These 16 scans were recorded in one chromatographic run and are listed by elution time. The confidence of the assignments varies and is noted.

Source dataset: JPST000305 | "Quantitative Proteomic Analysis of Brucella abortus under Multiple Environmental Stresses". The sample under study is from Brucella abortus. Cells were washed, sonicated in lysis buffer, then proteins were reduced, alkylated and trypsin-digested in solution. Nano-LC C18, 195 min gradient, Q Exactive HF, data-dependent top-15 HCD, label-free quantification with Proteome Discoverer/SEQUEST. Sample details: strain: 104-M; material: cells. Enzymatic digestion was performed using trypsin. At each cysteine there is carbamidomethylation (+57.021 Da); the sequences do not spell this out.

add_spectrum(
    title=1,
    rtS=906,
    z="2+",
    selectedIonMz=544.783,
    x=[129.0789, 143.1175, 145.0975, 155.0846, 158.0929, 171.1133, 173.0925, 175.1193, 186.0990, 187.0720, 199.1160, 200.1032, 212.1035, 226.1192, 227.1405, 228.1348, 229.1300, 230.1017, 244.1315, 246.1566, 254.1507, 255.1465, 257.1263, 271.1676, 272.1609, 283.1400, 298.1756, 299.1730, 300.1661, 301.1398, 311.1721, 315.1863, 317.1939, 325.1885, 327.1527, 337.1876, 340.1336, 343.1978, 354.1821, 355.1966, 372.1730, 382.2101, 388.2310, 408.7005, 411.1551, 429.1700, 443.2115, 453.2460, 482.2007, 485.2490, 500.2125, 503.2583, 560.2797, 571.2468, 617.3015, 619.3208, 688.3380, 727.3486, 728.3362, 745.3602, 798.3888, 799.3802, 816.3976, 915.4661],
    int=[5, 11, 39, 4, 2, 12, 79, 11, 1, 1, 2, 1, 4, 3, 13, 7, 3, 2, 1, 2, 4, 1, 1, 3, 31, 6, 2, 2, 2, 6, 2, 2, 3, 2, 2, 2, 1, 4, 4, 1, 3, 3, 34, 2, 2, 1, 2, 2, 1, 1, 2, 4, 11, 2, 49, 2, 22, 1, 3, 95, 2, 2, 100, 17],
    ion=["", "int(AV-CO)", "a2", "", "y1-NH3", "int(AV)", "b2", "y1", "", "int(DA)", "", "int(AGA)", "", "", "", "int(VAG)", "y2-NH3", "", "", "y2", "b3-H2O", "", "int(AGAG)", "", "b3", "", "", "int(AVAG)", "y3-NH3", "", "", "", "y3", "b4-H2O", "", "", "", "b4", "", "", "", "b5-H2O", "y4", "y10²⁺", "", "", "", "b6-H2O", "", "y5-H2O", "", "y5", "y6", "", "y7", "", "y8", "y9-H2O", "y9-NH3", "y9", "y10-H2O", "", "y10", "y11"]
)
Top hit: TAVAGAGGDAAAR with an M+1 precursor (99%)
Modified residues: none | Bonds covered: 11 of 12 | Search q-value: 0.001 | Source protein: ATP-dependent RNA helicase, DEAD/DEAH box family (BruAb1_0121, Q57FP7) | Location: 554-566 | Species: Brucella abortus | Neutral mass: 1087.551 Da (M+1 peak) | Order not shown by the fragments: T1-A2

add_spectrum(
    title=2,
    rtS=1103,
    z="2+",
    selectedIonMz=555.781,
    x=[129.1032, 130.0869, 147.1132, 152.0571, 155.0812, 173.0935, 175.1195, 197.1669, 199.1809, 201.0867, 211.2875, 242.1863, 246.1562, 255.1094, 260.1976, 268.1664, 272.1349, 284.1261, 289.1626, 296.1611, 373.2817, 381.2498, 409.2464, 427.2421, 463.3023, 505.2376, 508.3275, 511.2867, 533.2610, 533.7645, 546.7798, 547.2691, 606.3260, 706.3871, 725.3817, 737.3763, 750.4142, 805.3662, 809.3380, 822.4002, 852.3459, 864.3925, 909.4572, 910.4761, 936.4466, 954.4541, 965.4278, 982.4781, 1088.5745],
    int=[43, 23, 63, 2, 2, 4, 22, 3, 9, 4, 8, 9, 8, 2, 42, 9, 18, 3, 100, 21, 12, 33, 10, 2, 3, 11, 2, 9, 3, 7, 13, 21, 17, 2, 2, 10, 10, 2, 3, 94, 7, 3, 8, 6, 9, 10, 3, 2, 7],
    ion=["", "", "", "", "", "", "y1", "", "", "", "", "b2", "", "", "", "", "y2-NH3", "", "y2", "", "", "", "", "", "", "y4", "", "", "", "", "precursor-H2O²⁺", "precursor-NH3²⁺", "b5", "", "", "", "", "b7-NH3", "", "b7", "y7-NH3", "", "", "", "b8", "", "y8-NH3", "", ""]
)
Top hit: KINIDTDNR with a sodium ion in place of a proton (+21.982 Da); the site is not settled (90%)
Source protein: Fructose-1,6-bisphosphate aldolase (fbaA, Q578Z2) | Location: 273-281 | Species: Brucella abortus | Neutral mass: 1109.547 Da

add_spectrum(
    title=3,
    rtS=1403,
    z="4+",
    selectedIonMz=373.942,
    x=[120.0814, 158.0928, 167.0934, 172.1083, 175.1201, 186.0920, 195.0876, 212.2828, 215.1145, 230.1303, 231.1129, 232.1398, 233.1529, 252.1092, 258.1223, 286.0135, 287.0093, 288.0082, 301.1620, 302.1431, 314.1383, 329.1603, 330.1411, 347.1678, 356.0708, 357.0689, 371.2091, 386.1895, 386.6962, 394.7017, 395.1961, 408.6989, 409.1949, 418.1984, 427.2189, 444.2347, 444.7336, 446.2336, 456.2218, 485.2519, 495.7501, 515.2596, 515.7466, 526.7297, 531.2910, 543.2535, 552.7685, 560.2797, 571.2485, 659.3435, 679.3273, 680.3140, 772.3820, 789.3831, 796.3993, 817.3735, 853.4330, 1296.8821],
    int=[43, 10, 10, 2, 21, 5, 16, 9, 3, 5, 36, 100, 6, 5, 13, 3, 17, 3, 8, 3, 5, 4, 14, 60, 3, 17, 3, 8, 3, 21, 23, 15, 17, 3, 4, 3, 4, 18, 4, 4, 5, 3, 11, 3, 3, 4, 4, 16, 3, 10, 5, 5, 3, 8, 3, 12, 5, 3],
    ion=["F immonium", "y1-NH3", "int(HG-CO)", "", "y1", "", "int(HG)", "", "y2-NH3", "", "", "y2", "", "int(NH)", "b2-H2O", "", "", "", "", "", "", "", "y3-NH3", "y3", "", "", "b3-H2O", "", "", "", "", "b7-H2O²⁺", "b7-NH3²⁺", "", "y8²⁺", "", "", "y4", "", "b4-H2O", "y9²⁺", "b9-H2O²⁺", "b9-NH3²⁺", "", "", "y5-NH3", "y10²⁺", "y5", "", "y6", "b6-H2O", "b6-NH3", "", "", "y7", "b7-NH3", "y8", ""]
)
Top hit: QFINHGHVNVN[+0.9840]GR (99%)
Modified residues: deamidation on N11 | Bonds covered: 10 of 12 | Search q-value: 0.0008 | Source protein: Small ribosomal subunit protein uS4 (rpsD, Q57DS5) | Location: 114-126 | Species: Brucella abortus | Neutral mass: 1491.739 Da | Order not shown by the fragments: Q1-I3

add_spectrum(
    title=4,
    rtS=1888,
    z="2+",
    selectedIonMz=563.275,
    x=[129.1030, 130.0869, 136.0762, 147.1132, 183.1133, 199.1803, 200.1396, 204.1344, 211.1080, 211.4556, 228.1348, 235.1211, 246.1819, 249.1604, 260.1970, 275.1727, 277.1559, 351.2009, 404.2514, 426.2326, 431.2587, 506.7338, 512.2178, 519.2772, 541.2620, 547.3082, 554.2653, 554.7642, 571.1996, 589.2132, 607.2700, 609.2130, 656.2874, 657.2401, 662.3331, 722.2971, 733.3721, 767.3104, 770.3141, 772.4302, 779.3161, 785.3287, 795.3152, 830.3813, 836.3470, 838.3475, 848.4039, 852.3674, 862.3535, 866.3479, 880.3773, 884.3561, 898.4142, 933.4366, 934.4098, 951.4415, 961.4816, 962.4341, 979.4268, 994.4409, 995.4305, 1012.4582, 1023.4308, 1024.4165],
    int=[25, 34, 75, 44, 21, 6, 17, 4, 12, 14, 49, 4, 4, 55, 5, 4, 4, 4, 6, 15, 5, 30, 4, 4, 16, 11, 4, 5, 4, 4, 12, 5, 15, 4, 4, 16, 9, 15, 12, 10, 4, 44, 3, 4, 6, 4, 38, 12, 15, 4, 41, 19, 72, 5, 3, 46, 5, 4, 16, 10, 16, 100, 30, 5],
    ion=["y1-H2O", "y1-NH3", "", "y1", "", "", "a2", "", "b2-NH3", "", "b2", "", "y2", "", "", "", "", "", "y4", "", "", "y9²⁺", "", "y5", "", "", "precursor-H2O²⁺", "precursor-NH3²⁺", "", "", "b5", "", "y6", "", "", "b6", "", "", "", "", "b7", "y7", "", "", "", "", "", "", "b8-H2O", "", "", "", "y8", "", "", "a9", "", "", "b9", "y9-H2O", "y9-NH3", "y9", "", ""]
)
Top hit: INIEDDGTVK with a sodium ion in place of a proton (+21.982 Da) (unlocalised) (90%)
Source protein: Polyribonucleotide nucleotidyltransferase (pnp, Q57A96) | Location: 589-598 | Species: Brucella abortus | Neutral mass: 1124.535 Da

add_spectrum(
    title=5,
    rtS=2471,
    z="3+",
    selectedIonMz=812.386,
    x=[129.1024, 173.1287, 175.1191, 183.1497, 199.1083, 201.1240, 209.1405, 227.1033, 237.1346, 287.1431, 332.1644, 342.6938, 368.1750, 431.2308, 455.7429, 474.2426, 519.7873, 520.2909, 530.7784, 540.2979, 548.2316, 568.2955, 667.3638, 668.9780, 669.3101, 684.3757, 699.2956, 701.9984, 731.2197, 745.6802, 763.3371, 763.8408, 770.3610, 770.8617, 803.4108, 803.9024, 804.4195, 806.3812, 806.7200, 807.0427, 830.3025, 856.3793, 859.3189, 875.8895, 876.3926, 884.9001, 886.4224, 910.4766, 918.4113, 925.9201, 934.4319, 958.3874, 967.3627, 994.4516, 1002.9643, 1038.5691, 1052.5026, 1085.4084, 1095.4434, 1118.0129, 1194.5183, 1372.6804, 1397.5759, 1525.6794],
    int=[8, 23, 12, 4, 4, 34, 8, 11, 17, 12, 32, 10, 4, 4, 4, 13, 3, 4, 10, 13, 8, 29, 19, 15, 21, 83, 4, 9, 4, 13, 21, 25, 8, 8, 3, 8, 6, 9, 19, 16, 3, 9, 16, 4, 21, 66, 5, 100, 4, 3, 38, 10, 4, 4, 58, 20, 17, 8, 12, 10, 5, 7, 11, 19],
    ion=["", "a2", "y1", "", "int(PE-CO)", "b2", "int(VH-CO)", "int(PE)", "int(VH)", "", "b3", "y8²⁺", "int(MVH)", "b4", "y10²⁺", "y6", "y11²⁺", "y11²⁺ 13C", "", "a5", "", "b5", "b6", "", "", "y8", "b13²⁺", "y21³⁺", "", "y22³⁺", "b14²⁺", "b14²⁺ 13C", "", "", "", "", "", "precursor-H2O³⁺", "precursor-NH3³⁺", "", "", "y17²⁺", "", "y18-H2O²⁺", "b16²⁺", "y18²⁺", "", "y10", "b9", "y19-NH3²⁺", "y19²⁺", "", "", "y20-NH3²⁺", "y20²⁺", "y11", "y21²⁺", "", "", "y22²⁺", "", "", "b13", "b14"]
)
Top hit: SLMVHVGGDNYSDKPEPLGGGGAR plus a sodium ion in place of a proton (+21.982 Da), site not determined (90%)
Source protein: Superoxide dismutase [Cu-Zn] (sodC, P15453) | Location: 143-166 | Species: Brucella abortus | Neutral mass: 2434.136 Da

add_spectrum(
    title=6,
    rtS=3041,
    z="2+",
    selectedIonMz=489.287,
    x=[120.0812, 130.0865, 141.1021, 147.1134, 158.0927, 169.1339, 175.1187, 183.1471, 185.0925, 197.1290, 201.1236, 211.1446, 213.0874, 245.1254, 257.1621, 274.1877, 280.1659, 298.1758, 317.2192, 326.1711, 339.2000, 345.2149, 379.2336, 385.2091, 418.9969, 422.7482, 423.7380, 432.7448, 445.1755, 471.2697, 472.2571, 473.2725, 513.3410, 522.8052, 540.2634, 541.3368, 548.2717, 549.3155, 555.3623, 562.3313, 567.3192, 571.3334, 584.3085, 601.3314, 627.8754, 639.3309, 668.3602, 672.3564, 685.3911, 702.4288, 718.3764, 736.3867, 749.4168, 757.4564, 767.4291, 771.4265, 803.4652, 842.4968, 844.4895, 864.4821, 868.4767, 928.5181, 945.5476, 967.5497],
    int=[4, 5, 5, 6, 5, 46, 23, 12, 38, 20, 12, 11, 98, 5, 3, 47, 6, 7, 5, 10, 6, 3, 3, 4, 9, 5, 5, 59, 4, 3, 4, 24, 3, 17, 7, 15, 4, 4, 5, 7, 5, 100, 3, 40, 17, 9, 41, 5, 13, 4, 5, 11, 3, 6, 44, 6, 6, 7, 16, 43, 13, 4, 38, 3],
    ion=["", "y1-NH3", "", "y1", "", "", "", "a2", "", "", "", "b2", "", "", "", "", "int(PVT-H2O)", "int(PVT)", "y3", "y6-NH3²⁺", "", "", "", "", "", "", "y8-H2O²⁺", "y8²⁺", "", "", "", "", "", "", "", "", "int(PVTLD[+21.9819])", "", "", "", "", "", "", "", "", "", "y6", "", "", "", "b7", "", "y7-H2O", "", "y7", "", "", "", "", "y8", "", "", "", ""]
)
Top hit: LPVTLDGLK and a sodium ion in place of a proton (+21.982 Da), position not fixed by the fragments (90%)
Source protein: Probable transaldolase (tal, Q57B82) | Location: 84-92 | Species: Brucella abortus | Neutral mass: 976.559 Da

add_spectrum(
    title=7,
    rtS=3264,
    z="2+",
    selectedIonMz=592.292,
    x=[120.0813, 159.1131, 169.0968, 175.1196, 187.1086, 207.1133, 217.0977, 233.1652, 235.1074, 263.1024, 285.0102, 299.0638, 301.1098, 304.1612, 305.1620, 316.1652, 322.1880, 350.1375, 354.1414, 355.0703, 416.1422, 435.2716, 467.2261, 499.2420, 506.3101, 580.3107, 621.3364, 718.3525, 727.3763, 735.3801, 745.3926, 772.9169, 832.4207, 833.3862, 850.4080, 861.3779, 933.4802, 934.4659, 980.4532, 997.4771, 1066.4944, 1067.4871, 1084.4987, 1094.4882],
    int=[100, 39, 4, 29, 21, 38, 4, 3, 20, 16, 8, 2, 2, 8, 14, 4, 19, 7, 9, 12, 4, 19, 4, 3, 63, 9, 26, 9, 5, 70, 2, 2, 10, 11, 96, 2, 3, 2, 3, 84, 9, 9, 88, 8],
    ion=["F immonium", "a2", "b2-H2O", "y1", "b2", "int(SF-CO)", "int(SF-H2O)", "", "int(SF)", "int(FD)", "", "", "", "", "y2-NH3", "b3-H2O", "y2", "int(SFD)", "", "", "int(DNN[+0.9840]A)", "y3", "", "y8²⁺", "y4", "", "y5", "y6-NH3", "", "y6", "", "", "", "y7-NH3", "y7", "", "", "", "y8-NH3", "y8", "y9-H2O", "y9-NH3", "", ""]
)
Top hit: VSFDNN[+0.9840]ALFR (99%)
Modified residues: deamidation on N6 | Bonds covered: 8 of 9 | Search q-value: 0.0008 | Source protein: Succinate--CoA ligase [ADP-forming] subunit beta (sucC, Q57AX2) | Location: 226-235 | Species: Brucella abortus | Neutral mass: 1182.569 Da | Order not shown by the fragments: V1-S2

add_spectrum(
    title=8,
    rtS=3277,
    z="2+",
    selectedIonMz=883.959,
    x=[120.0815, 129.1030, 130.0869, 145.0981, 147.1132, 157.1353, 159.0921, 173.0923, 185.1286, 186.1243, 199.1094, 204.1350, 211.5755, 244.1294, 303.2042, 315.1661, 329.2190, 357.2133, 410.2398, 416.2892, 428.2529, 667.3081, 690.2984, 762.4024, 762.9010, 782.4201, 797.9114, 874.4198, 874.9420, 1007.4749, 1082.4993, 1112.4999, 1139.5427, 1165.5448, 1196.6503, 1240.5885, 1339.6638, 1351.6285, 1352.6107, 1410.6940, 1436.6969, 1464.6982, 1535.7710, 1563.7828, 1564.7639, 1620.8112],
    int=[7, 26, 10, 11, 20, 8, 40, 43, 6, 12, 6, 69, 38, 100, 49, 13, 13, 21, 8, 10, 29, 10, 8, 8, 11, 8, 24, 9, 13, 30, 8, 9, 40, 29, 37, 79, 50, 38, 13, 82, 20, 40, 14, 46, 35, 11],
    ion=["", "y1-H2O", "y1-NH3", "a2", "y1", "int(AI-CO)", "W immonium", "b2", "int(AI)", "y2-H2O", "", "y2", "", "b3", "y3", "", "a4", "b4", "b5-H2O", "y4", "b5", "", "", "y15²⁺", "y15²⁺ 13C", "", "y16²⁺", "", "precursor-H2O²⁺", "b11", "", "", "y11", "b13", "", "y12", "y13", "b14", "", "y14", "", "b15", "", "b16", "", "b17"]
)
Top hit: TAAIAVTGQGDGTWLVGK + a sodium ion in place of a proton (+21.982 Da) (site open) (90%)
Source protein: Erythritol kinase (eryA, Q2YIQ1) | Location: 79-96 | Species: Brucella abortus | Neutral mass: 1765.903 Da

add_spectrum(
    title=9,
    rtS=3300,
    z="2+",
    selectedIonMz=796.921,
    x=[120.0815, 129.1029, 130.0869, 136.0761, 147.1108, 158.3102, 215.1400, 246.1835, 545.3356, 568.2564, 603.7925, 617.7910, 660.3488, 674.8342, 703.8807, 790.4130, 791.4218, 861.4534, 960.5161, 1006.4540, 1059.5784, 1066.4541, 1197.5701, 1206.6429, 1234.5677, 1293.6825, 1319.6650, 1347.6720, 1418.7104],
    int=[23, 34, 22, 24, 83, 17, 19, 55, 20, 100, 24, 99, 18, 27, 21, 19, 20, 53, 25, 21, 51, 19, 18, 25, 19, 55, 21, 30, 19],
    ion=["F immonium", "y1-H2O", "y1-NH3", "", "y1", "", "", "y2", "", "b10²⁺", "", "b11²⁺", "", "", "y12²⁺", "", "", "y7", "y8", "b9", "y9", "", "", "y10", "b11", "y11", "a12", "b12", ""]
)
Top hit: GELSFVVHDEVLVK with a sodium ion in place of a proton (+21.982 Da); the site is not settled (90%)
Source protein: Large ribosomal subunit protein uL6 (rplF, Q57CS3) | Location: 31-44 | Species: Brucella abortus | Neutral mass: 1591.827 Da

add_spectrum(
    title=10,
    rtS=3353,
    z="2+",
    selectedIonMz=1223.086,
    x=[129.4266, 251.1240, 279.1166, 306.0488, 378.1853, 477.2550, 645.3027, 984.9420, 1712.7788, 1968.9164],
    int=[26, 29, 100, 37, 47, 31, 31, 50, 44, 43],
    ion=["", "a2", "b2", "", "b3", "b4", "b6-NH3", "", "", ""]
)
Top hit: FMVVANAGNADADIEHLNEAASGK with an M+1 precursor (55%)
Neutral mass: 2444.157 Da (M+1 peak)

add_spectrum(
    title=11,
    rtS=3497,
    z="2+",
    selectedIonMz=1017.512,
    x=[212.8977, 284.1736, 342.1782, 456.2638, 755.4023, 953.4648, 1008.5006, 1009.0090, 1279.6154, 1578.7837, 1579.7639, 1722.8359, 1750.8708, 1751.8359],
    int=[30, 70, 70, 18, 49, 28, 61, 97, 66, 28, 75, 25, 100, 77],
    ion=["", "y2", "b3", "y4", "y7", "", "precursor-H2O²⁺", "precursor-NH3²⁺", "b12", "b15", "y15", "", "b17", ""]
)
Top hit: VNQIGSLSETLDAVETAHK, carrying a sodium ion in place of a proton (+21.982 Da) at an undetermined site (40%)
Neutral mass: 2033.009 Da

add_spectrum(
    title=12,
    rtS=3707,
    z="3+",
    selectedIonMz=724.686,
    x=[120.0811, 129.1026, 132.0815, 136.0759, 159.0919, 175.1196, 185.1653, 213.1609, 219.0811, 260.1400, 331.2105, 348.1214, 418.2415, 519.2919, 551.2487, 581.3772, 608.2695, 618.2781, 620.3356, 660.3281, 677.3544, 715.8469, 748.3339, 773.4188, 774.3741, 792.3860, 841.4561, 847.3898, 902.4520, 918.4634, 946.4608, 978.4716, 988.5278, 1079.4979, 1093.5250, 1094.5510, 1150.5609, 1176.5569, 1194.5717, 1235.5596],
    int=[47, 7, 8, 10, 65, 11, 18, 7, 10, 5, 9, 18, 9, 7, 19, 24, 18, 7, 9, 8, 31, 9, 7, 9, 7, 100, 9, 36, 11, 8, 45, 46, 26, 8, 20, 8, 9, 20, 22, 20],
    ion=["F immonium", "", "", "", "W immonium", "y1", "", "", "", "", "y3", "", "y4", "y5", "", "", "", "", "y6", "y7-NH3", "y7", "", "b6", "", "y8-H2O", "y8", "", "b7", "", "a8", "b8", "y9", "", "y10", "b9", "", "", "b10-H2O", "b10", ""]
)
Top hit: VDFDRDVVFTWN[+0.9840]GTTSGVR (99%)
Modified residues: deamidation on N12 | Bonds covered: 12 of 18 | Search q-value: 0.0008 | Source protein: phosphoserine transaminase (serC, Q57BJ3) | Location: 134-152 | Species: Brucella abortus | Neutral mass: 2171.036 Da | Order not shown by the fragments: V1-D6, G17-V18

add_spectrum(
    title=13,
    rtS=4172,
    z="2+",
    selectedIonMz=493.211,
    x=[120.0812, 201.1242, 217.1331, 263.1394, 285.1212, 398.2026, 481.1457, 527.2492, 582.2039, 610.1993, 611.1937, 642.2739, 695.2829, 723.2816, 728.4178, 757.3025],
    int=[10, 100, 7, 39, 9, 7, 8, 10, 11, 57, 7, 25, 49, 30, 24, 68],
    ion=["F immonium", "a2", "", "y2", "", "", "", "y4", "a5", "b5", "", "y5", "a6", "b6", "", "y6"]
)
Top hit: DLDDEIPF, carrying a sodium ion in place of a proton (+21.982 Da) at an undetermined site (90%)
Source protein: Single-stranded DNA-binding protein (ssb, P0C118) | Location: 161-168 | Species: Brucella abortus | Neutral mass: 984.407 Da

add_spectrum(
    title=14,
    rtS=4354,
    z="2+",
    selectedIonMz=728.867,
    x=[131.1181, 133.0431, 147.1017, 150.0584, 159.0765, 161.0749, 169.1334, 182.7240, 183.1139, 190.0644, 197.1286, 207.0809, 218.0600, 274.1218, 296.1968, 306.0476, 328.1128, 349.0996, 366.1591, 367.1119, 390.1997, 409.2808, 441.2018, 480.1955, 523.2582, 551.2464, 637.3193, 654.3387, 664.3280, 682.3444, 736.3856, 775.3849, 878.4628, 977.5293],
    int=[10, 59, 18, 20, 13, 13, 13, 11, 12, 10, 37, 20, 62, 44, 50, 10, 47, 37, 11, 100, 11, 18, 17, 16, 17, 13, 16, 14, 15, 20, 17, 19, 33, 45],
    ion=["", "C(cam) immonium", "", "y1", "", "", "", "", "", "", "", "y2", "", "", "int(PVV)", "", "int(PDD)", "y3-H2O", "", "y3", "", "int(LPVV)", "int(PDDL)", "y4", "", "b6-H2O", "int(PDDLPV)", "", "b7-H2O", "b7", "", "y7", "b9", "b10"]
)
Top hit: LGAPDDLPVVICGM (90%)
Modified residues: only the fixed ones | Bonds covered: 6 of 13 | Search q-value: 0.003 | Source protein: DgoK, 2-dehydro-3-deoxygalactonokinase (dgoK, Q579F6) | Location: 59-72 | Species: Brucella abortus | Neutral mass: 1455.719 Da | Specificity: one end was not made by the enzyme | Order not shown by the fragments: L1-L7, P8-V9

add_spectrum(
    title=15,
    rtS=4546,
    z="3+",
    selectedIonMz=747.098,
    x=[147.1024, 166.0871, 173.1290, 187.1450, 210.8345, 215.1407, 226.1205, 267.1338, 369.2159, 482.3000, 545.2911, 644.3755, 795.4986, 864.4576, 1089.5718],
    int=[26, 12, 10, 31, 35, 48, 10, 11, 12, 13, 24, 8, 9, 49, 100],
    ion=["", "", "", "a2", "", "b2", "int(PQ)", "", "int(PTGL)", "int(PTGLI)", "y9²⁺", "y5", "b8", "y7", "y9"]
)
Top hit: TLVPTGLILEIPQGYEVQIR (90%)
Modified residues: none | Bonds covered: 5 of 19 | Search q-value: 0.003 | Source protein: Deoxyuridine 5'-triphosphate nucleotidohydrolase (dut, Q57BK5) | Location: 55-74 | Species: Brucella abortus | Neutral mass: 2238.272 Da | Order not shown by the fragments: T1-L2, V3-I8, L9-I11, P12-Q13, G14-Y15, E16-R20

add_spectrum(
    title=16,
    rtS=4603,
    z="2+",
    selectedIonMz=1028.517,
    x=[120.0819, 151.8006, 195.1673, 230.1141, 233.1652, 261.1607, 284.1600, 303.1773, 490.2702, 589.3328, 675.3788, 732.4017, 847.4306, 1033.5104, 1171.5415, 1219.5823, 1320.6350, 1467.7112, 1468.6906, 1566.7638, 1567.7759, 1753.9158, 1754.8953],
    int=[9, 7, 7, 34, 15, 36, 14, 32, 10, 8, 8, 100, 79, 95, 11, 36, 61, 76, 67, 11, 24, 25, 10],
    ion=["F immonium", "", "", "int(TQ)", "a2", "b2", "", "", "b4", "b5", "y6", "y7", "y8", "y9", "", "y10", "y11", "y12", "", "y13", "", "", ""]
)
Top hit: FLTQVFTWWN[+0.9840]GQTLGTR (99%)
Modified residues: deamidation on N10 | Bonds covered: 9 of 16 | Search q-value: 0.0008 | Source protein: NADH:ubiquinone oxidoreductase 17.2 kD subunit (BAB1_0920, Q2YNP7) | Location: 4-20 | Species: Brucella abortus | Neutral mass: 2055.019 Da | Order not shown by the fragments: F1-L2, T3-Q4, Q12-R17